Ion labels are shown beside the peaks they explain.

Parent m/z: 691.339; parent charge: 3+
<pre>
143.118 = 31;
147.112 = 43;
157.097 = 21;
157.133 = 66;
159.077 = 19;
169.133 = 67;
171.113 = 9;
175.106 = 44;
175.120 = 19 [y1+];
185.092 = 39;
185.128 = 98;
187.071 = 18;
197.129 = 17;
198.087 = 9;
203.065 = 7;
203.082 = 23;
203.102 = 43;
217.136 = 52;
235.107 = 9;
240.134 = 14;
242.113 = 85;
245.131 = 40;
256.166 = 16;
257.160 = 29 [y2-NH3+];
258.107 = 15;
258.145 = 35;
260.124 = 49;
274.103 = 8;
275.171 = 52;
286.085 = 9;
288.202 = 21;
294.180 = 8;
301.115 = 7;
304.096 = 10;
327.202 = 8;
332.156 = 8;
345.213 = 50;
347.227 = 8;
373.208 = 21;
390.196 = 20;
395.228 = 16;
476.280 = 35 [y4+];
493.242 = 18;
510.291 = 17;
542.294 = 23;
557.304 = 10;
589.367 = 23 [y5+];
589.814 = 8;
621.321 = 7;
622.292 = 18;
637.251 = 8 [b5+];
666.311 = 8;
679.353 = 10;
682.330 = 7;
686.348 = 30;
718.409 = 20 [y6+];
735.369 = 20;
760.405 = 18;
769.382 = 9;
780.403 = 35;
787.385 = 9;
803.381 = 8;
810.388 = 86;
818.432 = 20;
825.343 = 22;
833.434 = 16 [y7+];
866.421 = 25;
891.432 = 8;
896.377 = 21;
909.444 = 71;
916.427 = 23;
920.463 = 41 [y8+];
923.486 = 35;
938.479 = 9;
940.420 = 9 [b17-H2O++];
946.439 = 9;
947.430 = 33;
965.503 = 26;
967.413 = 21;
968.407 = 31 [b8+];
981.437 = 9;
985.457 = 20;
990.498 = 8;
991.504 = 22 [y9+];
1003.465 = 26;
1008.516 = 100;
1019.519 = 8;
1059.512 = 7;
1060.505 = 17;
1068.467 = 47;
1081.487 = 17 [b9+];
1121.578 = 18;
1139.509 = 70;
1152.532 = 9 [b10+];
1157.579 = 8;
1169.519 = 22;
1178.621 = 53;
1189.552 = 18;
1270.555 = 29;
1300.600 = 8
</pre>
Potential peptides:
  [Acetyl]-VNDEHPAYLASDEITTVR (prob. 40%)
  another sequence or form (prob. 60%)
Precursor neutral mass: 2070.995 Da

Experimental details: Sample source (organism): Mus musculus. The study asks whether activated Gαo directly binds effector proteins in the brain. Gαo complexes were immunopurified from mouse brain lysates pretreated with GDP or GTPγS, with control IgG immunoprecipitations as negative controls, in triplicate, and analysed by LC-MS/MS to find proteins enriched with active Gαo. The sample: material: whole brain lysate immunoprecipitate; treatment: anti-Gαo IP, GDP; dose: 100 µM nucleotide; extract: gel plug in-gel tryptic digest. Protease used: trypsin. Spectra from Q Exactive Plus.